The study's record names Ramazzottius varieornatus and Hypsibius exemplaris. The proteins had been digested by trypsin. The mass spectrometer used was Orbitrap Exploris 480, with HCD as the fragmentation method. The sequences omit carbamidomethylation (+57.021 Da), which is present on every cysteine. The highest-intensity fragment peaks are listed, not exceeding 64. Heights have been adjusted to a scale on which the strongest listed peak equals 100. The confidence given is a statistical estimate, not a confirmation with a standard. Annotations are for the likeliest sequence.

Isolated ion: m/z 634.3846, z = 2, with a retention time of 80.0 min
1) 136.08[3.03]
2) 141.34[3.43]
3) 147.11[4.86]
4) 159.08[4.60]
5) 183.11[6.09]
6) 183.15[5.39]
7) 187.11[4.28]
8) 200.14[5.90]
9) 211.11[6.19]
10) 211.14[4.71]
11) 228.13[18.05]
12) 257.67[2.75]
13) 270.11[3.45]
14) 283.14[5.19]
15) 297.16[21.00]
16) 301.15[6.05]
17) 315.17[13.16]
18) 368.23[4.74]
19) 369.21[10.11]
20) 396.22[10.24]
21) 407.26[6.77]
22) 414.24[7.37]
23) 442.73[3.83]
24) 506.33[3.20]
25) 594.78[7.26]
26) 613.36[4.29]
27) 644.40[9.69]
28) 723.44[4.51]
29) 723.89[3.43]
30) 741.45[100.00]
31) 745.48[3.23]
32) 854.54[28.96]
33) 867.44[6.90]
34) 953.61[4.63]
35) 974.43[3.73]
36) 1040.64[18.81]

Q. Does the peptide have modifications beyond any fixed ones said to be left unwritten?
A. No modifications to list.

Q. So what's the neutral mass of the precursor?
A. Subtract 1.00728 from the m/z and multiply the result by 2: 1266.755 Da.

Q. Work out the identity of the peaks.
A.
147.11	y1 +K
644.40	y6
741.45	y7 +P
854.54	y8 +L
953.61	y9 +V
1040.64	y10 +S
228.13	b2 +LN
315.17	b3 +S
414.24	b4 +V
723.44	y7-H2O
211.11	b2-NH3
297.16	b3-H2O
396.22	b4-H2O
200.14	a2
183.15	int(LP-CO)
187.11	int(SV)
211.14	int(LP)
283.14	int(NSV-H2O)
301.15	int(NSV)
407.26	int(VLPP)

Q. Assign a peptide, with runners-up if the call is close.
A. LNSVLPPLVTSK, probability 99%

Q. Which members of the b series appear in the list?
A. b2, b3 and b4.

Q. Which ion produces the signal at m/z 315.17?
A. The m/z 315.17 peak is b3, meaning the first 3 residues (LNS), charge 1+.

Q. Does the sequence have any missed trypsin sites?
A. No missed sites.

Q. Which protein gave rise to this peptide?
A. VWFA domain-containing protein (RvY_17846-1, A0A1D1W3L5, Ramazzottius varieornatus), residues 403 to 414.